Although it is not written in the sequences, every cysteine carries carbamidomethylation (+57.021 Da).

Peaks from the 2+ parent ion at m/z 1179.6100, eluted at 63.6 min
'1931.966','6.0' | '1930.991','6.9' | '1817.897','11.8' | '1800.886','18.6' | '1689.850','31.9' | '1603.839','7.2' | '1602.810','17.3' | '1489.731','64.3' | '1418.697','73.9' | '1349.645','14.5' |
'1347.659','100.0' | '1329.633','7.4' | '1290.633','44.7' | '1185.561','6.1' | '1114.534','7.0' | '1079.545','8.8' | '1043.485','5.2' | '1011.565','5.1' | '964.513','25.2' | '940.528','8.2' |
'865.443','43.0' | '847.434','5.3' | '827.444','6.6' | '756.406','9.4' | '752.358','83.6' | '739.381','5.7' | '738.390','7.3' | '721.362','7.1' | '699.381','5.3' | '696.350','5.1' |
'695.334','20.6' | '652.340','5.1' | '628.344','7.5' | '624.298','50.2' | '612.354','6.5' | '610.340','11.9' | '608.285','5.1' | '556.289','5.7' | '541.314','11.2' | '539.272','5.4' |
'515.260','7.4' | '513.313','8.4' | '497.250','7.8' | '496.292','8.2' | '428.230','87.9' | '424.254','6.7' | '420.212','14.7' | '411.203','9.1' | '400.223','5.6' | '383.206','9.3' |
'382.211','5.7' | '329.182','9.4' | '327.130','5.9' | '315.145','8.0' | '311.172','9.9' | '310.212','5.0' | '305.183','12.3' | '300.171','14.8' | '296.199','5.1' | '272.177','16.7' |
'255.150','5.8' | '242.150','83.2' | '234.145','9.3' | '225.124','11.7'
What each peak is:
234.145 y2
305.183 y3
420.212 y4
624.298 y6
695.334 y7
752.358 y8
865.443 y9
964.513 y10
1079.545 y11
1290.633 y13
1347.659 y14
1418.697 y15
1489.731 y16
1602.810 y17
1689.850 y18
1817.897 y19
1930.991 y20
242.150 b2
428.230 b3
541.314 b4
756.406 b6
940.528 b8
1011.565 b9
847.434 y9-H2O
1800.886 y19-NH3
225.124 b2-NH3
411.203 b3-NH3
652.340 b5-NH3
738.390 b6-H2O
739.381 b6-NH3
272.177 int WI-CO
300.171 int WI
311.172 int IQS-H2O
315.145 int QW
327.130 int PND
329.182 int IQS
400.223 int QSLA
515.260 int WIQS
556.289 int QWIQ
Likeliest peptide: LQWIQSLAAGPNDVLGAGFDASK, probability 99%
Modified residues: none
Bonds covered: 18 of 22
Source protein: D-isomer specific 2-hydroxyacid dehydrogenase NAD-binding domain-containing protein (FUG_LOCUS477726, A0A4E9EI53)
Protein's organism: Gibberella zeae
Precursor neutral mass: 2357.205 Da
Residues whose order the peaks leave open: L1-Q2, P11-N12, G18-F19, S22-K23

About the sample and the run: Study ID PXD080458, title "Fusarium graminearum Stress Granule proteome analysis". Sample from Fusarium graminearum. The study characterises heat shock-induced stress granule-like structures in the wheat pathogen Fusarium graminearum, using purification followed by RNA-seq and proteomics. Proteins in the stress granule-enriched fraction were compared with whole-cell lysate under heat shock to find putative stress granule components, such as the mRNA export factor FgYra1. Recorded for this sample: extract: stress granule-enriched fraction. Proteins were subjected to digestion with trypsin. Data acquired on Q Exactive.